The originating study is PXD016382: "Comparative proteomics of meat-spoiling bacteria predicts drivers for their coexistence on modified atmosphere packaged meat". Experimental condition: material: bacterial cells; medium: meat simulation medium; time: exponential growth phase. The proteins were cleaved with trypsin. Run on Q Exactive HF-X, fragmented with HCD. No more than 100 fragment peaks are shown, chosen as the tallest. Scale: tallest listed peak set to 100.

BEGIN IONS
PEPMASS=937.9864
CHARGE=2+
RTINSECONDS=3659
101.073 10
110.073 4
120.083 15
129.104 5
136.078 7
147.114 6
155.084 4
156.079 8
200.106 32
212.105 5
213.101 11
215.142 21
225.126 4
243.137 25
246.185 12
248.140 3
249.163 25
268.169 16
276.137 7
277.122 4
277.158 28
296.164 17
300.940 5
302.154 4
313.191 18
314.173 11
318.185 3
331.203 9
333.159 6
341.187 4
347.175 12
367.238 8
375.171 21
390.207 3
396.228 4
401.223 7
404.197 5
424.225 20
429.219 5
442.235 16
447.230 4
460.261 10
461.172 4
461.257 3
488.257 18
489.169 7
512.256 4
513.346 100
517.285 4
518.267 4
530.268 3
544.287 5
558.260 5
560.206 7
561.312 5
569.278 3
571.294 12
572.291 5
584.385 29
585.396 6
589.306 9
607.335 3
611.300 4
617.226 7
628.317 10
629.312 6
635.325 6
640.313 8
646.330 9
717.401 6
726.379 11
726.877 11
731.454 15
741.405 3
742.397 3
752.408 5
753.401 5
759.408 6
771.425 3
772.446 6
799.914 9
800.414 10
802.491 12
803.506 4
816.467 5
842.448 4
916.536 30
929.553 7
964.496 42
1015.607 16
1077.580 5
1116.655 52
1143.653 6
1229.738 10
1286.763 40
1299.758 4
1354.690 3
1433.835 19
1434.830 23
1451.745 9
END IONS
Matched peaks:
y_1	156.079
y_2	213.101
y_5	569.278
y_6	640.313
y_7	753.401
y_9	964.496
y_10	1077.580
y_13	1354.690
y_14	1451.745
y_14^2	726.379
y_15^2	799.914
b_2	277.158
b_3	424.225
b_6	635.325
a_2	249.163
a_3	396.228
a_6	607.335
internal PGG	212.105
internal IAE-H2O	296.164
internal FPG	302.154
internal IAE	314.173
internal PGGY	375.171
internal YIPN	488.257
imm(H)	110.073
imm(F)	120.083
imm(Y)	136.078
y_14^2 isotope	726.877
y_15^2 isotope	800.414
Putative peptide: YIFPGGYIPNIAENIGH (confidence 99%)
Modifications: none
Chemical formula: C89H127N21O24
Mass error: +11.7 ppm
Intensity explained: 29%
Backbone bonds with an ion: 11 of 16
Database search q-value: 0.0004
Measured neutral mass: 1873.958 Da